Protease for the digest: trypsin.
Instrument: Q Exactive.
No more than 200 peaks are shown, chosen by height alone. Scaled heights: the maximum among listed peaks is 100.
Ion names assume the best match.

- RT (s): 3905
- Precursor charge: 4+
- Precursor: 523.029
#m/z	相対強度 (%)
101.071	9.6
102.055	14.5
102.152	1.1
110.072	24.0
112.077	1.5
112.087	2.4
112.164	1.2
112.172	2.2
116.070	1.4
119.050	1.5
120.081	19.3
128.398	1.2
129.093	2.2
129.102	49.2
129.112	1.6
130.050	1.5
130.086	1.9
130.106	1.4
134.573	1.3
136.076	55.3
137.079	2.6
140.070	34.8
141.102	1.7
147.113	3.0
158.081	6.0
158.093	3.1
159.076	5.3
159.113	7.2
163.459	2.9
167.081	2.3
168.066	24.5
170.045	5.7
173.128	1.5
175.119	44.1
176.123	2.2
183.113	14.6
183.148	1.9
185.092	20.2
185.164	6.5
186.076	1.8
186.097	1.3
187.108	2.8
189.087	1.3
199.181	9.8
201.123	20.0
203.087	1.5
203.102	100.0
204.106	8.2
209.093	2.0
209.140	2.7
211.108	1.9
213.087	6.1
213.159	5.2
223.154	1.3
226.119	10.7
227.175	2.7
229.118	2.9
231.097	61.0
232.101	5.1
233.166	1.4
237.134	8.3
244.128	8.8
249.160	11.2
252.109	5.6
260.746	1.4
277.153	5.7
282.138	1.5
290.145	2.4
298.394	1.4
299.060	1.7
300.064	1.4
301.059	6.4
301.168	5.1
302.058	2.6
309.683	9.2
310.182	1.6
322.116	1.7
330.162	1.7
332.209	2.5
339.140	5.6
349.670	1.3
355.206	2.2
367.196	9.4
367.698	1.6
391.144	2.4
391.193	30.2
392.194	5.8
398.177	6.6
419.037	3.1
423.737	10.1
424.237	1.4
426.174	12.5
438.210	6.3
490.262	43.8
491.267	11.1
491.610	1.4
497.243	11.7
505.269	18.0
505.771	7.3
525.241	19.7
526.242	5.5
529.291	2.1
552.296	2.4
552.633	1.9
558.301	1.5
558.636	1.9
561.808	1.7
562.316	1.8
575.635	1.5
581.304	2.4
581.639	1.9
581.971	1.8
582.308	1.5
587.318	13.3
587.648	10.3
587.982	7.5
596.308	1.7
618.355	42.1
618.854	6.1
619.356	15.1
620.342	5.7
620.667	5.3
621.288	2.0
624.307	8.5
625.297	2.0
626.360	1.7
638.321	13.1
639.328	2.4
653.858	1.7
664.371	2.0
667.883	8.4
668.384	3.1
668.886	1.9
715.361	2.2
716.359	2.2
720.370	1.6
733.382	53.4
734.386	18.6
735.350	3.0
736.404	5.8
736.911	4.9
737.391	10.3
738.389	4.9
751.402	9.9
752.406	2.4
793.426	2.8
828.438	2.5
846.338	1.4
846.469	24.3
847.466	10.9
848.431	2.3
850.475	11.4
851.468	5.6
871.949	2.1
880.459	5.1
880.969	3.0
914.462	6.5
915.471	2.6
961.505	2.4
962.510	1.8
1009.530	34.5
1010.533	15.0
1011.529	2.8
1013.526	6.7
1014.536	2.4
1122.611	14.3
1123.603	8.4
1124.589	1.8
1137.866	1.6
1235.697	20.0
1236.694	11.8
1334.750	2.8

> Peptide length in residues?
18 residues in total.

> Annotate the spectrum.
{"175.119": "y(1)", "290.145": "y(2)", "391.193": "y(3)", "490.262": "y(4)", "618.355": "y(5)", "309.683": "y(5)^2+", "733.382": "y(6)", "367.196": "y(6)^2+", "846.469": "y(7)", "423.737": "y(7)^2+", "1009.530": "y(8)", "505.269": "y(8)^2+", "1122.611": "y(9)", "561.808": "y(9)^2+", "1235.697": "y(10)", "1334.750": "y(11)", "667.883": "y(11)^2+", "736.404": "y(12)^2+", "793.426": "y(13)^2+", "529.291": "y(13)^3+", "558.301": "y(14)^3+", "880.459": "y(15)^2+", "587.318": "y(15)^3+", "620.342": "y(16)^3+", "231.097": "b(2)", "330.162": "b(3)", "158.093": "y(1)-NH3", "301.168": "y(5)-NH3^2+", "715.361": "y(6)-H2O", "828.438": "y(14)-NH3^2+", "871.949": "y(15)-NH3^2+", "213.087": "b(2)-H2O", "203.102": "a(2)", "159.113": "int VS-CO", "173.128": "int VT-CO", "183.113": "int VT-H2O", "185.164": "int VL-CO", "187.108": "int VS", "199.181": "int LI-CO", "201.123": "int VT", "209.140": "int HV-CO", "211.108": "int EV-H2O", "213.159": "int VL", "227.175": "int LI", "229.118": "int EV", "237.134": "int HV", "244.128": "int DK", "249.160": "int IY-CO", "252.109": "int NH", "277.153": "int IY", "339.140": "int SNH", "426.174": "int SSNH", "438.210": "int SNHV", "102.055": "immonium E", "110.072": "immonium H", "112.087": "immonium R-NH3", "129.112": "immonium R", "136.076": "immonium Y", "137.079": "immonium Y M+1", "176.123": "y(1) M+1", "204.106": "a(2) M+1", "232.101": "b(2) M+1", "310.182": "y(5)^2+ M+1", "367.698": "y(6)^2+ M+1", "392.194": "y(3) M+1", "424.237": "y(7)^2+ M+1", "491.267": "y(4) M+1", "505.771": "y(8)^2+ M+1", "558.636": "y(14)^3+ M+1", "587.648": "y(15)^3+ M+1", "587.982": "y(15)^3+ M+2", "619.356": "y(5) M+1", "668.384": "y(11)^2+ M+1", "668.886": "y(11)^2+ M+2", "734.386": "y(6) M+1", "736.911": "y(12)^2+ M+1", "847.466": "y(7) M+1", "1010.533": "y(8) M+1", "1011.529": "y(8) M+2", "1236.694": "y(10) M+1"}

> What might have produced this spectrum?
1. TEVSSNHVLIYLDKVTDR (confidence 0.99)

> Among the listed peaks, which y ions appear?
y1, y2, y3, y4, y5, y6, y7, y8, y9, y10, y11, y12, y13, y14, y15 and y16.

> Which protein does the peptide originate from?
Alpha-2-macroglobulin (A2M, A0A8D1JCS4), residues 1460 to 1477.